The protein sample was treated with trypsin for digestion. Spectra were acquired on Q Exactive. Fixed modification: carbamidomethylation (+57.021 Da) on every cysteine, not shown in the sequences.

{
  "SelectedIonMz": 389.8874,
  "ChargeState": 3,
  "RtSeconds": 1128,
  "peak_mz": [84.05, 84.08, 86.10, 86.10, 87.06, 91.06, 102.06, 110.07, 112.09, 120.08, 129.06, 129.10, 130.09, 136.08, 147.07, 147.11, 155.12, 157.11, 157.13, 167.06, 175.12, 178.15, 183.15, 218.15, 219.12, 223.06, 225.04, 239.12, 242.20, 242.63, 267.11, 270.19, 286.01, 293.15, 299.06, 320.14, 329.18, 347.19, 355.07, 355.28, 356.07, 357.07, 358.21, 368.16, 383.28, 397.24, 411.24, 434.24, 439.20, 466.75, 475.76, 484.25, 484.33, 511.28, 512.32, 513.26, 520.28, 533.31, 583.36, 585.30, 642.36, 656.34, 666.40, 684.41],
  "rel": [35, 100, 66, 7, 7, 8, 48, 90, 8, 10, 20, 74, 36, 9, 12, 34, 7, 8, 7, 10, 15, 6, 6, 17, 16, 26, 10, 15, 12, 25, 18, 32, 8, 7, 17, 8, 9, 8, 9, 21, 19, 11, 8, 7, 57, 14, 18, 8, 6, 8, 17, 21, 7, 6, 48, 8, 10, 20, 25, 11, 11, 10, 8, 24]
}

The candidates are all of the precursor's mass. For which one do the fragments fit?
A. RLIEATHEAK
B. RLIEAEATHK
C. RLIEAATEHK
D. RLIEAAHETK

A: RLIEATHEAK. Looking at matched b and y ions, we get 16 for A, 9 for B, 9 for C and 9 for D.

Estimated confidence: very high
Peak labels: imm(E-18) = 84.05; imm(K-17) = 84.08; imm(L/I) = 86.10; imm(E) = 102.06; imm(H) = 110.07; imm(R-17) = 112.09; y1-18 = 129.10; y1-17 = 130.09; y1 = 147.11; y2 = 218.15; internal TH = 239.12; a2 = 242.20; y4^2 = 242.63; internal HE = 267.11; b2 = 270.19; y5^2 = 293.15; y3-18 = 329.18; y3 = 347.19; a3 = 355.28; internal THE = 368.16; b3 = 383.28; b7^2 = 411.24; internal EATH = 439.20; b8-18^2 = 466.75; b8^2 = 475.76; y4 = 484.25; a4 = 484.33; b9^2 = 511.28; b4 = 512.32; b5 = 583.36; y5 = 585.30; y6 = 656.34; b6-18 = 666.40; b6 = 684.41